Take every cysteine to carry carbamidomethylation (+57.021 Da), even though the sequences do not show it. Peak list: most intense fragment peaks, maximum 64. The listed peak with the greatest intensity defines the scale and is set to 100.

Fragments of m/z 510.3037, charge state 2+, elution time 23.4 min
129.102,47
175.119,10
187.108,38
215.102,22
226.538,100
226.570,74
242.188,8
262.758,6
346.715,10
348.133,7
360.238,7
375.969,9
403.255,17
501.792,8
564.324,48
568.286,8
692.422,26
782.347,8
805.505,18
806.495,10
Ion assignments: [(175.119, "y_1 +R"), (360.238, "y_3 +GK"), (564.324, "y_5 +GF"), (692.422, "y_6 +K"), (346.715, "y_6++"), (805.505, "y_7 +L"), (403.255, "y_7++"), (215.102, "b_2 +DV"), (187.108, "a_2"), (501.792, "parent-NH3++"), (242.188, "internal-LK")]
Putative IDs:
#1 DVLKGFGKR | 99%
PTMs: none
Molecular formula: C46H78N14O12
Calculated monoisotopic mass: 1018.5924 Da
Mass error: +0.5 ppm
Share of listed intensity explained: 44%
Bond coverage: 5 of 8
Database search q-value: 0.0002
Protein match: Peptide/nickel transport system substrate-binding protein (SAMN02745226_00706, A0A1M7SBG3)
Observed mass: 1018.593 Da
Residues the ladder does not order: D1-V2, G5-F6, G7-K8

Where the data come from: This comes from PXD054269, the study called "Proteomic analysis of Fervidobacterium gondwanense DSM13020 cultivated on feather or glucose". Derived from Fervidobacterium gondwanense DSM 13020. The study asks which enzymes thermophilic Fervidobacterium strains use to degrade feather keratin, comparing cells grown on chicken feather or glucose as sole carbon source. This dataset covers the non-keratinolytic strain F. gondwanense DSM 13020, used as a negative control, with both cellular proteome and exoproteome analysed by label-free shotgun proteomics. Recorded for this sample: strain: DSM 13020; genome: CP126501. Digestion of the proteins employed trypsin. Instrument used: Orbitrap Exploris 480.